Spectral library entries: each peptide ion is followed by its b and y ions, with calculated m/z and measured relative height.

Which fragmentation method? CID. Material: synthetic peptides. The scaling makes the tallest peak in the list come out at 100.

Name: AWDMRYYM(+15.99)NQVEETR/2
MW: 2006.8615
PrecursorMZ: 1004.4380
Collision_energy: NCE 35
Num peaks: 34
373.151 1 b3
405.209 4 y3
438.215 1 y7++
504.191 1 b4
534.252 2 y4
567.231 1 b8++
593.264 1 y9++
624.252 1 b9++
633.320 3 y5
660.292 4 b5
674.796 1 y10++
688.282 1 b10++
737.816 1 b11++
752.846 1 y11++
761.379 3 y6
802.337 2 b12++
818.366 100 y12++
823.356 3 b6
866.858 1 b13++
875.422 6 y7
875.880 6 y13++
917.382 1 b14++
986.419 21 b7
1022.457 1 y8
1133.454 1 b8
1185.521 2 y9
1247.497 1 b9
1348.584 3 y10
1375.556 1 b10
1474.624 1 b11
1603.667 3 b12
1732.709 5 b13
1750.752 1 y13
1833.757 1 b14

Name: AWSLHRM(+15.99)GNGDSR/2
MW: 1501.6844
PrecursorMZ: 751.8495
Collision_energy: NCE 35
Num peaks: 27
258.124 3 b2
262.151 23 y2
303.136 2 y6++
345.156 2 b3
376.204 4 b6++
376.653 4 y7++
377.178 3 y3
434.199 2 y4
454.704 2 y8++
458.240 16 b4
478.232 2 b8++
523.233 2 y9++
535.253 3 b9++
548.242 3 y5
595.299 4 b5
605.264 100 y6
621.278 4 b11++
623.291 10 y11++
716.331 45 y12++
752.299 1 y7
955.457 1 b8
1045.459 6 y9
1126.521 1 b10
1158.543 1 y10
1241.548 1 b11
1245.575 1 y11
1328.580 5 b12

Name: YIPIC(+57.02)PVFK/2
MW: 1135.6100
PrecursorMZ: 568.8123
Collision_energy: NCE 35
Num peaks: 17
245.655 1 y4++
277.155 28 b2
294.181 1 y2
374.207 1 b3
382.212 1 y6++
393.250 1 y3
487.281 2 y8++
487.292 2 b4
490.302 2 y4
647.322 1 b5
650.333 8 y5
744.375 1 b6
763.417 2 y6
843.443 1 b7
860.470 100 y7
973.554 1 y8
990.512 1 b8

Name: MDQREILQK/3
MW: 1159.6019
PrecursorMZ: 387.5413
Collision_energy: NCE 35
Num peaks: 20
138.089 1 y2++
147.113 3 y1
247.075 14 b2
251.173 1 y4++
266.121 1 b4++
275.171 2 y2
315.695 1 y5++
330.642 3 b5++
387.184 1 b6++
388.255 1 y3
393.745 2 y6++
443.726 2 b7++
457.775 100 y7++
501.340 3 y4
531.234 1 b4
630.382 1 y5
660.277 2 b5
773.361 1 b6
786.483 1 y6
886.445 1 b7

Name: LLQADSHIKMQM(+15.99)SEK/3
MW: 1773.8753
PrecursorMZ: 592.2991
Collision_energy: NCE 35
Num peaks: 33
182.097 1 y3++
227.175 8 b2
255.615 1 y4++
276.155 1 y2
319.644 1 y5++
355.234 3 b3
363.187 3 y3
383.198 1 b7++
385.165 1 y6++
439.740 1 b8++
449.212 1 y7++
541.298 3 b5
569.308 5 b10++
574.284 50 y9++
617.800 5 y10++
628.330 2 b6
633.337 1 b11++
638.281 2 y5
675.313 6 y11++
710.832 36 y12++
750.371 1 b13++
769.322 2 y6
774.861 100 y13++
814.892 4 b14++
831.403 10 y14++
878.473 1 b8
897.417 2 y7
1006.568 1 b9
1010.501 1 y8
1137.609 1 b10
1234.592 1 y10
1265.667 1 b11
1412.703 1 b12

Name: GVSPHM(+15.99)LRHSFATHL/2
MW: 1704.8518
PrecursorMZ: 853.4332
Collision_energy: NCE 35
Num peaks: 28
269.161 12 y2
370.208 8 y3
441.246 7 y4
478.241 6 b5
484.757 1 y8++
516.264 4 b9++
541.299 5 y9++
588.314 20 y5
625.276 18 b6
633.314 1 b11++
668.833 7 b12++
675.346 26 y6
683.346 16 y11++
719.356 13 b13++
731.872 85 y12++
738.360 13 b7
775.388 35 y13++
787.886 100 b14++
812.405 98 y7
894.461 7 b8
968.506 12 y8
1031.520 13 b9
1081.590 3 y9
1118.552 9 b10
1228.625 8 y10
1265.621 10 b11
1336.658 18 b12
1437.706 11 b13

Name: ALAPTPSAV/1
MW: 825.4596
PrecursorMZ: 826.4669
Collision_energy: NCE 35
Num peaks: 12
256.166 2 b3
276.155 1 y3
353.218 1 b4
373.208 57 y4
454.266 16 b5
474.256 3 y5
551.319 1 b6
571.309 100 y6
638.351 12 b7
642.346 51 y7
709.388 43 b8
755.430 1 y8

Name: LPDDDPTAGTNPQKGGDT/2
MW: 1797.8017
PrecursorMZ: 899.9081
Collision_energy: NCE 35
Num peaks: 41
292.114 1 y3
326.171 3 b3
349.135 1 y4
441.198 11 b4
459.220 2 y9++
477.230 10 y5
523.249 1 y11++
556.225 67 b5
573.773 1 y12++
605.289 3 y6
622.299 4 y13++
653.278 2 b6
679.813 1 y14++
702.342 37 y7
725.844 1 b14++
737.326 2 y15++
754.325 12 b7
754.355 12 b15++
782.866 4 b16++
794.840 1 y16++
816.385 11 y8
825.362 16 b8
840.379 100 b17++
843.366 38 y17++
882.384 10 b9
917.432 3 y9
974.454 25 y10
983.432 6 b10
1045.491 11 y11
1097.475 27 b11
1146.539 3 y12
1194.527 1 b12
1243.591 98 y13
1322.586 10 b13
1358.618 13 y14
1450.681 3 b14
1473.645 5 y15
1507.702 1 b15
1564.724 1 b16
1588.672 4 y16
1679.751 1 b17

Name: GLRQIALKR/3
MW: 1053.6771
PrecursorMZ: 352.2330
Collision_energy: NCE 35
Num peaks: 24
152.111 1 y2++
164.111 1 b3++
171.113 4 b2
175.119 19 y1
208.653 11 y3++
228.140 3 b4++
244.171 15 y4++
284.682 7 b5++
300.713 4 y5++
303.214 35 y2
320.200 5 b6++
327.214 11 b3
364.742 1 y6++
376.742 1 b7++
416.298 100 y3
442.793 24 y7++
455.272 28 b4
487.335 61 y4
499.335 1 y8++
568.357 18 b5
600.419 2 y5
639.394 12 b6
728.478 1 y6
752.478 2 b7

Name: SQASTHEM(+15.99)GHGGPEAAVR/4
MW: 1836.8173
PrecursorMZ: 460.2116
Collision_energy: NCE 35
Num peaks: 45
137.597 1 y2++
173.116 1 y3++
175.119 1 y1
208.634 1 y4++
216.098 6 b2
274.187 1 y2
287.135 1 b3
298.491 1 y9+++
306.640 1 b6++
321.682 2 y6++
345.224 1 y3
361.482 1 b10+++
366.510 1 y11+++
374.167 1 b4
378.704 1 y8++
380.489 1 b11+++
399.496 1 b12+++
416.262 3 y4
444.679 11 b8++
447.233 2 y9++
455.211 1 y13+++
473.190 1 b9++
474.862 1 b14+++
475.215 1 b5
475.744 1 y10++
488.893 1 y14+++
498.541 1 b15+++
517.904 10 y15+++
522.220 1 b16+++
541.720 100 b10++
545.304 1 y5
549.261 1 y11++
570.230 1 b11++
584.269 1 y17+++
598.741 1 b12++
612.274 1 b6
613.783 1 y12++
642.357 1 y6
647.267 1 b13++
699.378 1 y7
732.836 1 y14++
741.316 1 b7
756.400 1 y8
811.871 1 y16++
945.373 1 b9